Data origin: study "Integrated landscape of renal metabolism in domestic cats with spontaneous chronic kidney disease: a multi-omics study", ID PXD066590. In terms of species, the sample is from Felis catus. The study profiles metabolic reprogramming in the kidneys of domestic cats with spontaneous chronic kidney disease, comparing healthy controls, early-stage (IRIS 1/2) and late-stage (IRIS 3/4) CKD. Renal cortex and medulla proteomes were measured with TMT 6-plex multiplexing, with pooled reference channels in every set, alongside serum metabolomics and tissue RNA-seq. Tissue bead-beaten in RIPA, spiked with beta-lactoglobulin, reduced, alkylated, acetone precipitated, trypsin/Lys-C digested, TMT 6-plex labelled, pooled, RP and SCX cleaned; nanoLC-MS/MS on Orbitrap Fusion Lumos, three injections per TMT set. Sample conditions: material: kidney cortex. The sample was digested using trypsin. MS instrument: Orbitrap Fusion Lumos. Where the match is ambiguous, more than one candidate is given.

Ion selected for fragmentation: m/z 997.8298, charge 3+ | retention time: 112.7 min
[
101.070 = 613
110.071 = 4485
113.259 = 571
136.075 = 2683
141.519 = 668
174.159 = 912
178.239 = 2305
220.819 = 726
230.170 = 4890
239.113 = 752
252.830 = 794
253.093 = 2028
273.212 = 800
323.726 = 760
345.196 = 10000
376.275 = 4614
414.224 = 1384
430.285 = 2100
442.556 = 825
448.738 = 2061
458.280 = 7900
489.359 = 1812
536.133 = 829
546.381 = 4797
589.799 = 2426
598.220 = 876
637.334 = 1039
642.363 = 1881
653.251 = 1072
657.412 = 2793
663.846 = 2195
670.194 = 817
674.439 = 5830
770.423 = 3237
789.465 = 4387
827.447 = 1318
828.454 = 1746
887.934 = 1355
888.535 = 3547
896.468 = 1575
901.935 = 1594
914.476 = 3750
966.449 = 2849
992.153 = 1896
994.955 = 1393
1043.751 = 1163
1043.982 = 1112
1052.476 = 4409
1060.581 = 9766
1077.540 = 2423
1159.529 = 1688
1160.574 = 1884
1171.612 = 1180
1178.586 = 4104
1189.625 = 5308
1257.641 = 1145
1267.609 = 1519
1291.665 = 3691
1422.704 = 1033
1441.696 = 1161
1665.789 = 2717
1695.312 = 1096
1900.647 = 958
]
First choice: (+229.16)-DLPSQGSYTLMQDHEGDVDQGLK(+229.16)
ID confidence: 0.99
Mods: a TMT 6/10/11-plex tag on the N-terminus and a TMT 6/10/11-plex tag on K23
Formula: C122[13C]8H205N31[15N]2O45S
Calculated monoisotopic mass: 2990.4697 Da
Precursor mass error: -0.7 ppm
Matched intensity: 81%
Cleavages seen: 20 of 22
Organism: Felis catus
Precursor neutral mass: 2990.468 Da
Residues whose order the peaks leave open: P3-S4, Q12-D13
Assignments: {"b1": 345.196, "y8": 1060.581, "b2": 458.280, "y4": 674.439, "y9": 1189.625, "intact tag": 230.170, "y3": 546.381, "y1": 376.275, "immonium H": 110.071, "b17++": 1052.476, "y5": 789.465, "b9": 1178.586, "b7": 914.476, "b10": 1291.665, "y6": 888.535, "b5": 770.423, "b15++": 966.449, "y4-NH3": 657.412, "b13": 1665.789, "immonium Y": 136.075, "b8": 1077.540, "y10++": 663.846, "a2": 430.285, "int DH": 253.093, "precursor-NH3+++": 992.153, "b9-H2O": 1160.574, "b4": 642.363, "y2": 489.359, "b19++": 1159.529, "b14++": 901.935, "b7-H2O": 896.468, "y21++": 1267.609, "b16++": 994.955, "b6": 827.447, "y9-H2O": 1171.612, "b11": 1422.704, "immonium Q": 101.070}